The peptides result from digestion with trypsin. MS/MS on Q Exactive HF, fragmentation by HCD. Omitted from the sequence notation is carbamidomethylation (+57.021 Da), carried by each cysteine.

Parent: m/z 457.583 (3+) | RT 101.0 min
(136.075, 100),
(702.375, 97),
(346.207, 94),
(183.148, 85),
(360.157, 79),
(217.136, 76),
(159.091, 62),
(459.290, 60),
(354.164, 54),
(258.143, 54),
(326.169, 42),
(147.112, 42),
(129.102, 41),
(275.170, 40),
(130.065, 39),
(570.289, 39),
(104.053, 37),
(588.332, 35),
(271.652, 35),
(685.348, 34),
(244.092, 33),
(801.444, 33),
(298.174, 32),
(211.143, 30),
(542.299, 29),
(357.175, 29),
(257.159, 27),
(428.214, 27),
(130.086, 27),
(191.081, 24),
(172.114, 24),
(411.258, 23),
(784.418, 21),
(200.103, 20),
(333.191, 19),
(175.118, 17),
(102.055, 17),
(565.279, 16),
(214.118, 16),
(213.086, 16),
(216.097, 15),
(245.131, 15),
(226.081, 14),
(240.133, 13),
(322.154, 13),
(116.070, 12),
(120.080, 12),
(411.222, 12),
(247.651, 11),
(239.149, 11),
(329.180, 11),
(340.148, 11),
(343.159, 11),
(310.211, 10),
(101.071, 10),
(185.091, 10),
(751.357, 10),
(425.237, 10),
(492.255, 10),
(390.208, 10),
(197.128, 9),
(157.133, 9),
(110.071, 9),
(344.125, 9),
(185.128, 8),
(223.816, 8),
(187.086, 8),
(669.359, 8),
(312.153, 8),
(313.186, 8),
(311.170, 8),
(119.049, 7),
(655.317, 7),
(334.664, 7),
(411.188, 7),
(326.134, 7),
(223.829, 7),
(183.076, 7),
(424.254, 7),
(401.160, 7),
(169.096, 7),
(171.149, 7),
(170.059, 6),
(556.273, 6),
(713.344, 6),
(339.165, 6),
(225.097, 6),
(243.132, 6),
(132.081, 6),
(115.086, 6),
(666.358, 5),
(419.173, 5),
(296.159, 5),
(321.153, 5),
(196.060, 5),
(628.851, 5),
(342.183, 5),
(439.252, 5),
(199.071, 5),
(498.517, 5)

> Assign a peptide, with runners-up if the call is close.
MIDPIVNELAQK, probability 99%

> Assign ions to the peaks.
- y6, 702.375
- y3, 346.207
- b3, 360.157
- a2, 217.136
- y4, 459.290
- y2-NH3, 258.143
- IDP internal, 326.169
- y1, 147.112
- y1-H2O, 129.102
- y2, 275.170
- b5, 570.289
- M immonium, 104.053
- y5, 588.332
- y6-NH3, 685.348
- y7, 801.444
- a5, 542.299
- NEL internal, 357.175
- y2-H2O, 257.159
- NELA internal, 428.214
- y1-NH3, 130.086
- y7-NH3, 784.418
- E immonium, 102.055
- b2, 245.131
- y3-NH3, 329.180
- VNE internal, 343.159
- PIV internal, 310.211
- Q immonium, 101.071
- DPIV internal, 425.237
- b6, 669.359
- LAQ internal, 313.186
- PIVN internal, 424.254
- NEL-H2O internal, 339.165
- IDPI internal, 439.252

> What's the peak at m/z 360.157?
The identity of the m/z 360.157 peak is b3: the first 3 residues (MID), charge 1+.

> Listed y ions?
y1, y2, y3, y4, y5, y6 and y7.

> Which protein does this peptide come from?
Thioredoxin M1, chloroplastic (At1g03680, O48737, Arabidopsis thaliana), residues 109 to 120; number of other genes with the same peptide: 1.

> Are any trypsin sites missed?
Zero missed sites.